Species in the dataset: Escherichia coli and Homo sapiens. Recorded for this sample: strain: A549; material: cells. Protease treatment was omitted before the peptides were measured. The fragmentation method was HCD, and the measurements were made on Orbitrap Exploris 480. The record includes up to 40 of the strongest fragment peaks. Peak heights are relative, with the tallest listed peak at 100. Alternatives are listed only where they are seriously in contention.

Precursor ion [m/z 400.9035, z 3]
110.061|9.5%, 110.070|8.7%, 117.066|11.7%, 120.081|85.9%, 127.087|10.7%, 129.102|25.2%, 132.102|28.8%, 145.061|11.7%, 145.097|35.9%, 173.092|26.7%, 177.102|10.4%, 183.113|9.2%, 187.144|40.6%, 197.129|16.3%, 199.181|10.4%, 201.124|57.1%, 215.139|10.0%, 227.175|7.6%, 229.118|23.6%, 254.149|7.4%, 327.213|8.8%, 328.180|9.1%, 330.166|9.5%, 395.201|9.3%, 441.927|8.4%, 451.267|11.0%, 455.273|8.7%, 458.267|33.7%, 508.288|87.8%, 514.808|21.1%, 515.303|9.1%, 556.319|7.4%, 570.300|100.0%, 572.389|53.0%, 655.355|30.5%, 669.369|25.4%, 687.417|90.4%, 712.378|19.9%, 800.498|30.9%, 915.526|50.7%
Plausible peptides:
* ATLDIDGVRKI	99%
Modifications: none | Formula: C52H93N15O17 | Calculated mass: 1199.6874 Da | Precursor mass error: +1.1 ppm | Intensity explained: 36% | Bond coverage: 6 of 10 | Organism: Homo sapiens | Neutral mass: 1199.689 Da
Ions assigned:
110.061|9.5% = none, 110.070|8.7% = none, 117.066|11.7% = none, 120.081|85.9% = none, 127.087|10.7% = none, 129.102|25.2% = none, 132.102|28.8% = y1+, 145.061|11.7% = none, 145.097|35.9% = a2+, 173.092|26.7% = b2+, 177.102|10.4% = none, 183.113|9.2% = none, 187.144|40.6% = none, 197.129|16.3% = none, 199.181|10.4% = none, 201.124|57.1% = none, 215.139|10.0% = none, 227.175|7.6% = none, 229.118|23.6% = none, 254.149|7.4% = none, 327.213|8.8% = none, 328.180|9.1% = none, 330.166|9.5% = int(TLD), 395.201|9.3% = none, 441.927|8.4% = none, 451.267|11.0% = none, 455.273|8.7% = none, 458.267|33.7% = y8++, 508.288|87.8% = none, 514.808|21.1% = y9++, 515.303|9.1% = none, 556.319|7.4% = none, 570.300|100.0% = none, 572.389|53.0% = y5+, 655.355|30.5% = none, 669.369|25.4% = none, 687.417|90.4% = y6+, 712.378|19.9% = none, 800.498|30.9% = y7+, 915.526|50.7% = y8+